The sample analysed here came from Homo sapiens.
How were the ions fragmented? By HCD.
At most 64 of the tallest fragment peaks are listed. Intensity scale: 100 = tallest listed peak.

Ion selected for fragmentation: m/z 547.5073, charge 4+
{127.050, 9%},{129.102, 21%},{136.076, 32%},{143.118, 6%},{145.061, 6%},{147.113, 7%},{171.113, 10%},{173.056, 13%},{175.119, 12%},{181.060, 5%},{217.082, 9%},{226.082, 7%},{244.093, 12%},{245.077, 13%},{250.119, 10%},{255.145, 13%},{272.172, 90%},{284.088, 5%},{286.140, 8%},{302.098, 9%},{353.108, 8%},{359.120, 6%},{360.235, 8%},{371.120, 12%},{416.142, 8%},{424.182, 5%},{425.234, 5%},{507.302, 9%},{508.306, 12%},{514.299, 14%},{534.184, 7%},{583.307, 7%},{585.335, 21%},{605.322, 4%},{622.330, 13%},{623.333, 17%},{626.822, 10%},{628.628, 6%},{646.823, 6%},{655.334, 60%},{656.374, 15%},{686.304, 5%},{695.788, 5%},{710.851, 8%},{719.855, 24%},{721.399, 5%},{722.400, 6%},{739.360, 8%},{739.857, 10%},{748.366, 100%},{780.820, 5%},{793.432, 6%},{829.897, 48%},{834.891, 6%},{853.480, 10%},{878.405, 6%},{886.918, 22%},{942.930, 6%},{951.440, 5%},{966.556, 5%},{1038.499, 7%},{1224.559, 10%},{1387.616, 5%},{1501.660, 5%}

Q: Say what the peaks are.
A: GS-H2O internal 127.050 | Imm-Y 136.076 | a2 143.118 | GS internal 145.061 | b2 171.113 | GD internal 173.056 | y1 175.119 | DE-CO internal 217.082 | EN-H2O internal 226.082 | EN internal 244.093 | DE internal 245.077 | y2-NH3 255.145 | y2 272.172 | GDE-H2O internal 284.088 | b3 286.140 | GDE internal 302.098 | DEN internal 359.120 | GDEN internal 416.142 | y4 514.299 | y10++ 583.307 | y5 585.335 | y11++ 626.822 | y12-NH3++ 646.823 | y12++ 655.334 | y6 656.374 | y13-H2O++ 710.851 | y13++ 719.855 | y14-H2O++ 739.360 | y14-NH3++ 739.857 | y14++ 748.366 | y7 793.432 | y15++ 829.897 | y16-NH3++ 878.405 | y16++ 886.918 | y17-NH3++ 942.930 | y17++ 951.440

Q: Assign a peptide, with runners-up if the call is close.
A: IGDENYGEGSSREHAALEPR
Chance of being right: 99%

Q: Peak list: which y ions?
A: y1, y2, y4, y5, y6, y7, y10, y11, y12, y13, y14, y15, y16 and y17.